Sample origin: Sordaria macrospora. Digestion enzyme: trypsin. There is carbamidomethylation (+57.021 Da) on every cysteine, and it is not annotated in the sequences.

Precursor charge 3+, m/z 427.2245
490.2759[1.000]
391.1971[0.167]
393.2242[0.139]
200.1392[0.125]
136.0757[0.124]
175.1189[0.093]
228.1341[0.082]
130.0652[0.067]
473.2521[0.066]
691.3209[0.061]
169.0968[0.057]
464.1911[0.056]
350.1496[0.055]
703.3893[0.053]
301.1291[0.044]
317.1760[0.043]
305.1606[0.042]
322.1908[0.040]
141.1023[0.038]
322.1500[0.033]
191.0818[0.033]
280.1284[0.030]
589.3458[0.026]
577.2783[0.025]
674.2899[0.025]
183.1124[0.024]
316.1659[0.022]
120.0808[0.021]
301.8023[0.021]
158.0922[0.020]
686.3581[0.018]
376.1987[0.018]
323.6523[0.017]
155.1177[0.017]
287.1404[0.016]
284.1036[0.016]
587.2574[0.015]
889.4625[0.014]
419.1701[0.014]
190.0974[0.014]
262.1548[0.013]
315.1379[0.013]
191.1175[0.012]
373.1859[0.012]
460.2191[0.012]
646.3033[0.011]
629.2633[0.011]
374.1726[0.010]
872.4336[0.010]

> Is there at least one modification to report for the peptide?
No modifications to list.

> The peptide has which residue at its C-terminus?
R, that is, arginine.

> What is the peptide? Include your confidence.
NLYWNVPAFR (very strong)

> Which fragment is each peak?
120.0808	Imm-F
136.0757	Imm-Y
141.1023	internal PA-CO
158.0922	y1-NH3+
169.0968	internal PA
175.1189	y1+
200.1392	a2+
228.1341	b2+
301.1291	internal WN
305.1606	y2-NH3+
316.1659	internal PAF
322.1908	y2+
350.1496	internal YW
373.1859	b3-H2O+
374.1726	b3-NH3+
376.1987	y3-NH3+
391.1971	b3+
393.2242	y3+
464.1911	internal YWN
473.2521	y4-NH3+
490.2759	y4+
577.2783	b4+
589.3458	y5+
674.2899	b5-NH3+
686.3581	y6-NH3+
691.3209	b5+
703.3893	y6+
872.4336	y7-NH3+
889.4625	y7+

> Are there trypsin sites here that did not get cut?
No, none.

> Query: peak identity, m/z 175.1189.
The peak at m/z 175.1189 is y1+: the last residue (R), charge 1+.